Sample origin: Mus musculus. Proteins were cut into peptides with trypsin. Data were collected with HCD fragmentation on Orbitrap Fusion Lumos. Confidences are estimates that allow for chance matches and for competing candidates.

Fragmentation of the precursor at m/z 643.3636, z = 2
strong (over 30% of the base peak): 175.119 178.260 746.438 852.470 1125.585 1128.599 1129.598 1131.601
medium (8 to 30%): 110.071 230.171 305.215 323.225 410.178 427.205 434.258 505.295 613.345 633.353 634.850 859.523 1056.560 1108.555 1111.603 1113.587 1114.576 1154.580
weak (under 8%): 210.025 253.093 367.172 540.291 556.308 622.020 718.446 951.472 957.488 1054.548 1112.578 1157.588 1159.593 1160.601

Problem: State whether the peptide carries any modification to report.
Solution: Yes. The peptide carries the following: a TMTpro tag on the N-terminus.

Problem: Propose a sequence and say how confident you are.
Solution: [+304.2071]-EAQLIHDR
Match probability: 0.99

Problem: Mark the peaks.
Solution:
mz,ion
175.119,y1
427.205,y3
540.291,y4
852.470,y7
434.258,b1
505.295,b2
633.353,b3
746.438,b4
859.523,b5
1111.603,b7
556.308,b7^2
410.178,y3-NH3
718.446,a4
634.850,precursor-NH3^2
110.071,imm H
305.215,intact tag